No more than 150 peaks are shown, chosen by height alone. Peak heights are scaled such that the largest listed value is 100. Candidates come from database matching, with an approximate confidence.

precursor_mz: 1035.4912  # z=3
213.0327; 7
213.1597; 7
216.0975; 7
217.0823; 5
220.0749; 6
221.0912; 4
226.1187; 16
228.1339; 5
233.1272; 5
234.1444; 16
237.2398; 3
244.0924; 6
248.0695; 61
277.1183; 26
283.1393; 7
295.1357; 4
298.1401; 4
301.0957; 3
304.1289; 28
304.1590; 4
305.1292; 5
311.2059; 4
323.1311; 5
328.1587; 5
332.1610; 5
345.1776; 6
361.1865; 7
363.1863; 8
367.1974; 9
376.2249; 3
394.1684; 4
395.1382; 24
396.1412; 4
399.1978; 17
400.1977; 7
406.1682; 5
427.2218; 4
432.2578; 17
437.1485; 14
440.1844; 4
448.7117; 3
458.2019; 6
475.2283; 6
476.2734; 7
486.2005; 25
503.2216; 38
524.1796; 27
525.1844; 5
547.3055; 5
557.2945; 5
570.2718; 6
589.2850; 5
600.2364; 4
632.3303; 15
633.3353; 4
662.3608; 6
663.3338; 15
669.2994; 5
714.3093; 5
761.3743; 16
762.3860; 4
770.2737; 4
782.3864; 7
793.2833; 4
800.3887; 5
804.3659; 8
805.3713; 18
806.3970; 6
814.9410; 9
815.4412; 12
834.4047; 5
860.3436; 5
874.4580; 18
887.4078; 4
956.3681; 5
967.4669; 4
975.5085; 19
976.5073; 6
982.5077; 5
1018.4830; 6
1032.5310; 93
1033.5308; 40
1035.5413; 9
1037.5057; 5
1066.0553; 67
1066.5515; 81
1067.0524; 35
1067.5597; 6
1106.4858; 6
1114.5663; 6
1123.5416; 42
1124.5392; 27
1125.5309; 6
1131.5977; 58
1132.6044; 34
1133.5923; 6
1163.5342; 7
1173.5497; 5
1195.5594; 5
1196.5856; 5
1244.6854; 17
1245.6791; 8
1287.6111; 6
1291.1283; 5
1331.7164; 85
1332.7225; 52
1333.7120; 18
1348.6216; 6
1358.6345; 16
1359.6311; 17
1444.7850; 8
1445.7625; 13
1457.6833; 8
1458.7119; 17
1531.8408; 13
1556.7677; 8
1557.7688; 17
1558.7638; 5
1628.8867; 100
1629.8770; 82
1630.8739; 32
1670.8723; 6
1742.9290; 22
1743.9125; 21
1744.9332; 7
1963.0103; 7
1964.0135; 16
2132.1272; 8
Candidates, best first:
* SC(cam)FEYTANPAGYNPSISIVGTLEAEKER picked at isotope +1 | 0.55
* SC(cam)FEYTAN(deam)PAGYNPSISIVGTLEAEKER | 0.35
The 1 Da shift has two readings: isotope or deamidation.
Source protein: Integrin alpha-6 (ITGA6, P23229)
Assigned peaks (best match):
y15 1628.8867
y9 1032.5310
y12 1331.7164
y15 13C 1629.8770
y20²⁺ 13C 1066.5515
y20²⁺ 1066.0553
b2 248.0695
y10 1131.5977
y12 13C 1332.7225
y9 13C 1033.5308
internal PAGYN 503.2216
y20²⁺ 13C2 1067.0524
y10 13C 1132.6044
y15 13C2 1630.8739
b4 524.1796
internal FE 277.1183
b3 395.1382
y16 1742.9290
y8 975.5085
y7 874.4580
y3 432.2578
y11 1244.6854
internal PAG 226.1187
y18 13C 1964.0135
y6 761.3743
y5 632.3303
internal C(cam)FE 437.1485
y14 1531.8408
y15²⁺ 13C 815.4412
y15²⁺ 814.9410
y13 1444.7850
y11 13C 1245.6791
internal IV 213.1597
y18 1963.0103
internal ANP 283.1393
a2 220.0749
y8 13C 976.5073
y20²⁺ 13C3 1067.5597
y10-NH3 1114.5663
b4 13C 525.1844
y10-H2O²⁺ 557.2945
internal AGYN 406.1682
y5 13C 633.3353
internal GY 221.0912
b3 13C 396.1412
y2 304.1590
internal FEY 440.1844
b6-H2O 770.2737

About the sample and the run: The origin of the sample is Homo sapiens. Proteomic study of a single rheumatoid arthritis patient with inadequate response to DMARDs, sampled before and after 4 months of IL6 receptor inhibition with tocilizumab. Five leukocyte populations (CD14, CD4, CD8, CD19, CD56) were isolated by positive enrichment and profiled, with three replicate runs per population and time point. The sample: clinical group: rheumatoid arthritis; material: CD56+ NK cells; treatment: tocilizumab; time: 4 months; method: LC-MS/MS Q Exactive. The protease here was trypsin. Fragmentation was carried out by HCD.